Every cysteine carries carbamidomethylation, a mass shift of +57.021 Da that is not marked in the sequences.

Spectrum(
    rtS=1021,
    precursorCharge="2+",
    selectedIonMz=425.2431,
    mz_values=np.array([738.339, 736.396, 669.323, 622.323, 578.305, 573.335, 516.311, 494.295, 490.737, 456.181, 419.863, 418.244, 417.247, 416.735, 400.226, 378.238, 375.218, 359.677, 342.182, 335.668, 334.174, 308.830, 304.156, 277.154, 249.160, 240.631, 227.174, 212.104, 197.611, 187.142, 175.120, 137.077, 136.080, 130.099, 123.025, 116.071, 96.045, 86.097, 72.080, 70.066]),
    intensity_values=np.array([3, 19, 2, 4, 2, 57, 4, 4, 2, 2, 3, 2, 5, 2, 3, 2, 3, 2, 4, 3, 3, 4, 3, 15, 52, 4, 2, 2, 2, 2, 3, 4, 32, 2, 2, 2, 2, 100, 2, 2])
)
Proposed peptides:
  IYGVLER (very strong)
Molecular formula: C39H64N10O11; Theoretical neutral mass: 848.4756 Da; Mass error: -4.7 ppm; Matched intensity: 73%; Bonds covered: 6 of 6; Measured neutral mass: 848.472 Da; Stretches of unproven order: none
Annotated peaks:
- 72.08: Imm-V
- 86.10: Imm-L/I
- 175.12: y1
- 249.16: a2
- 277.15: b2
- 304.16: y2
- 334.17: b3
- 400.23: y3-NH3
- 416.74: precursor-NH3(2+)
- 417.25: y3
- 516.31: y4
- 573.34: y5
- 736.40: y6

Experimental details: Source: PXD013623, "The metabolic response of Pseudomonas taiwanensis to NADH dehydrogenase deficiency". Derived from Pseudomonas taiwanensis. Sample conditions: strain: VLB120; material: cells. Proteolysis was carried out with trypsin. MS instrument: 6550 iFunnel Q-TOF LC/MS.